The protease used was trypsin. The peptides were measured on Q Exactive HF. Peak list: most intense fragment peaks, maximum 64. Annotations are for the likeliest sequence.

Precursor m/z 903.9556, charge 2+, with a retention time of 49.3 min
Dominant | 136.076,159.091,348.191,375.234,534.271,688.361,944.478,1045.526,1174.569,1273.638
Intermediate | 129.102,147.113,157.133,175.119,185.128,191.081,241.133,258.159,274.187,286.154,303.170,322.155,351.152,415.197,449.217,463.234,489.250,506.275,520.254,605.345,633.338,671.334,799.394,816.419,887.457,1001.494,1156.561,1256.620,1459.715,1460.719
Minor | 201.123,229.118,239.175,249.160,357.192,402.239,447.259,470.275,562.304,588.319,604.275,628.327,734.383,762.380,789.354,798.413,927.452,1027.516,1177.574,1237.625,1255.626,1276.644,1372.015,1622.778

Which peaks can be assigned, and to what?
136.076 imm(Y); 157.133 a(2); 159.091 imm(W); 175.119 y(1); 185.128 b(2); 201.123 int(TV); 229.118 int(VE); 258.159 int(WV-CO); 274.187 y(2); 286.154 int(WV); 348.191 b(3); 375.234 y(3); 415.197 int(WVE); 449.217 int(YWV); 463.234 int(LYW); 506.275 a(4); 534.271 b(4); 562.304 int(LYWV); 605.345 a(5); 633.338 b(5); 671.334 y(6)-NH3; 688.361 y(6); 734.383 a(6); 762.380 b(6); 798.413 y(7)-H2O; 799.394 y(7)-NH3; 816.419 y(7); 887.457 y(8); 927.452 y(9)-NH3; 944.478 y(9); 1027.516 y(10)-H2O; 1045.526 y(10); 1156.561 y(11)-H2O; 1174.569 y(11); 1255.626 y(12)-H2O; 1256.620 y(12)-NH3; 1273.638 y(12); 1459.715 y(13); 1460.719 y(13) isotope; 1622.778 y(14)

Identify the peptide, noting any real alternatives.
ALYWVETGAQPTDTVR - near certain, 99%

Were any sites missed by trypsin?
No missed cleavages.

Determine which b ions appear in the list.
b2, b3, b4, b5 and b6.

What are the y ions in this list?
y1, y2, y3, y6, y7, y8, y9, y10, y11, y12, y13 and y14.